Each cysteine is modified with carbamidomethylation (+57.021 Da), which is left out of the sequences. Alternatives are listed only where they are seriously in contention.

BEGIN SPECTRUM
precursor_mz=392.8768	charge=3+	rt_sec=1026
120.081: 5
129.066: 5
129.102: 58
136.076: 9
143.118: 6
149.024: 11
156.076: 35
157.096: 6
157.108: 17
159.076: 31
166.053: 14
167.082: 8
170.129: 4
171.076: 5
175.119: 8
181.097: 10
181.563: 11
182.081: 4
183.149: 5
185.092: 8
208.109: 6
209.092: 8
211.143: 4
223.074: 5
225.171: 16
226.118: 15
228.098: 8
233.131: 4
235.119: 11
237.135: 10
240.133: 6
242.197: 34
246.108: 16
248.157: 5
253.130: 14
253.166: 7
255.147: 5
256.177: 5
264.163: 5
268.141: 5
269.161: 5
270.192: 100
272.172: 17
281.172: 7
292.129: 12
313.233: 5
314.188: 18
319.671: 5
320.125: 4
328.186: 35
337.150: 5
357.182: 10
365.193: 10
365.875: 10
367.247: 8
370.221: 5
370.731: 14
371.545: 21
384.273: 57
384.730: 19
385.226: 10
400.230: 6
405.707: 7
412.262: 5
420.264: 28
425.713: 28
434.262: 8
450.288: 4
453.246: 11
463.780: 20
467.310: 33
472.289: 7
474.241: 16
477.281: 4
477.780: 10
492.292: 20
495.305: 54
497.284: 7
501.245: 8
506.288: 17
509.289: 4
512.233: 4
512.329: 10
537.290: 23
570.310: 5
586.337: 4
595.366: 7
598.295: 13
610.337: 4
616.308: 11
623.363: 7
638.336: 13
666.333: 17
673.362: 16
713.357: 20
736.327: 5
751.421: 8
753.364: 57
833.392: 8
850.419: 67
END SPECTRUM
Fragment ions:
328.19: b5(2+)
159.08: y2-CH4SO
371.55: prec-CH4SO(3+)
384.73: b6(2+)
506.29: b9(2+)
246.11: y3-CH4SO
166.05: y1
638.34: b5-NH3
477.78: b8(2+)
751.42: b6-NH3
434.26: b7(2+)
497.28: b9-H2O(2+)
370.22: b3
319.67: b5-NH3(2+)
120.08: b2-NH3(2+)
223.07: y2
256.18: b2
509.29: b4-NH3
Interpretation: RVNREIVSGM[+15.9949] (prob. 90%)
Modified residues: oxidation on M10
Chemical formula: C47H85N17O16S
Error: +0.4 ppm
Explained intensity: 16%
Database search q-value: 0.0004
Protein match: Rho GDP-dissociation inhibitor 1 (ARHGDIA, P52565)
Protein positions: 117-126
Taxon: Homo sapiens
Termini: one end was not made by the enzyme
Order not shown by the fragments: R1-V2, R4-E5

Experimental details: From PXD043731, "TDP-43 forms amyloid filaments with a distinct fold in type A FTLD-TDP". The biological material was derived from Homo sapiens. Peptides were generated by digestion with chymotrypsin. MS/MS on Orbitrap Eclipse, fragmentation by HCD.